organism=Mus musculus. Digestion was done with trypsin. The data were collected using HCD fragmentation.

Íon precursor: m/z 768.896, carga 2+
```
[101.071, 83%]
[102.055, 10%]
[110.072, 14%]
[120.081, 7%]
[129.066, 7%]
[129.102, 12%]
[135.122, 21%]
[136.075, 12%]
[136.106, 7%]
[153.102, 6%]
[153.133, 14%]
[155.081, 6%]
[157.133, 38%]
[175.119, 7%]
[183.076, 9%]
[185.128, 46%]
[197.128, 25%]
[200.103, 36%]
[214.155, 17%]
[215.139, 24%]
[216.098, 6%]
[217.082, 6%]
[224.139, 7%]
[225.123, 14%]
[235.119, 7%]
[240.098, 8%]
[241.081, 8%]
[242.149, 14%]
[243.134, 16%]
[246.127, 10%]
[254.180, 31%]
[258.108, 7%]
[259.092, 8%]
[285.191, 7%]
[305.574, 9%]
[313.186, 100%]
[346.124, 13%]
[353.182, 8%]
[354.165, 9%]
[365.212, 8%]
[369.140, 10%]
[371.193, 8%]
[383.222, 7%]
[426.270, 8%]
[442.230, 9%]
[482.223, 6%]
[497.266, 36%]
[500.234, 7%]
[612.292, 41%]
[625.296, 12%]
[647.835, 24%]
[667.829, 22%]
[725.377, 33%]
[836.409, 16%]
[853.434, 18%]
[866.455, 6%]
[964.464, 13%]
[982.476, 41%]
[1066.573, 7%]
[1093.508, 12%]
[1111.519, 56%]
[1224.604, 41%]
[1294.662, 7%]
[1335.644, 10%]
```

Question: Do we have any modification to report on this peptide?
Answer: Yes, it carries a heavy SILAC label on K13.

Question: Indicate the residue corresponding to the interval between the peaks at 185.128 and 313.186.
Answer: The difference is 128.058, which corresponds to glutamine (Q), residue mass 128.059.

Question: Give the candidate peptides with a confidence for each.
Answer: IAQLEEQLDNETK[+6.0201] 99%

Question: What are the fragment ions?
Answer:
- 313.19: b3
- 101.07: Imm-Q
- 1111.52: y9
- 185.13: b2
- 612.29: y5
- 982.48: y8
- 1224.60: y10
- 157.13: a2
- 200.10: internal AQ
- 497.27: y4
- 725.38: y6
- 254.18: y2
- 215.14: internal LE-CO
- 667.83: y11-H2O++
- 135.12: y1-H2O
- 853.43: y7
- 214.16: internal QL-CO
- 836.41: y7-NH3
- 243.13: internal LE
- 242.15: internal QL
- 153.13: y1
- 225.12: internal LE-H2O
- 964.46: y8-H2O
- 1093.51: y9-H2O
- 102.06: Imm-E
- 1335.64: y11-NH3
- 442.23: internal AQLE
- 241.08: internal EE-H2O
- 371.19: internal QLE
- 426.27: b4
- 365.21: y3-H2O
- 240.10: internal EQ-H2O
- 353.18: internal QLE-H2O
- 259.09: internal EE
- 136.11: y1-NH3
- 258.11: internal EQ
- 383.22: y3
- 285.19: a3
- 500.23: internal QLEE

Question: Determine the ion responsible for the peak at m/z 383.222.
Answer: m/z 383.222 is identified as y3, representing the last 3 residues (ETK), charge 1+.

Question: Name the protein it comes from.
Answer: Myosin-9 (Myh9, Q8VDD5), residues 1816 to 1828.

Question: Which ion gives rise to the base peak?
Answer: The peak at m/z 313.186 comes from b3, that is, the first 3 residues (IAQ), charge 1+.

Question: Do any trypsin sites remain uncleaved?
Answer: Count: 0.